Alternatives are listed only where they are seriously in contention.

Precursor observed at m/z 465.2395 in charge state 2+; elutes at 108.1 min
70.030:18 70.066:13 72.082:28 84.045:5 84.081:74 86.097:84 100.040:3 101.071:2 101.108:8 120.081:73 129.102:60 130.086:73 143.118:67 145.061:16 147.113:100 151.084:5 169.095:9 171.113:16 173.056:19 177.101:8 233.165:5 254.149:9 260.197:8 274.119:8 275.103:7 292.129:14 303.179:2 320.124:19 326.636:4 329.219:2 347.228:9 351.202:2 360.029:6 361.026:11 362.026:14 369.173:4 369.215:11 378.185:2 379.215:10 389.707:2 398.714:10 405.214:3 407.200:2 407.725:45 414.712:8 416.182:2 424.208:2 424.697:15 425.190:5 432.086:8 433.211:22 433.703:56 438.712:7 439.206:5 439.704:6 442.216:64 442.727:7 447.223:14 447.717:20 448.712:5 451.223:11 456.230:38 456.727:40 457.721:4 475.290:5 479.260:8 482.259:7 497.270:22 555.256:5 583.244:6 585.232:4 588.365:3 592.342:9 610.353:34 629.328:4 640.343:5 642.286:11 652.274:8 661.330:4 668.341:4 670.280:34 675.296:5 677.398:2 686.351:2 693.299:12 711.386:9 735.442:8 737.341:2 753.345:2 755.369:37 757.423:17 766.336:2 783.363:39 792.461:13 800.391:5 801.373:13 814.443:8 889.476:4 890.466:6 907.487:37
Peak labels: y1 147.113 | y2 260.197 | y3 347.228 | y7 801.373 | b3 329.219 | b5 583.244 | b5^2 292.129 | b6 670.280 | b7 783.363 | y1-18 129.102 | y1-17 130.086 | b6-18 652.274 | b6-18^2 326.636 | b7-17 766.336 | a1 101.108 | a5 555.256 | a6 642.286 | a7 755.369 | parent-18^2 456.230 | parent-17^2 456.727 | imm(V) 72.082 | imm(K-17) 84.081 | imm(L/I) 86.097
Possible peptides:
1. KTVESSLK with a potassium ion in place of a proton (+37.956 Da) (unlocalised), fairly confident, 90%
Observed mass: 928.464 Da

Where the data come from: Enzyme used for proteolysis: trypsin. Mass spectrometer Q Exactive, fragmentation HCD.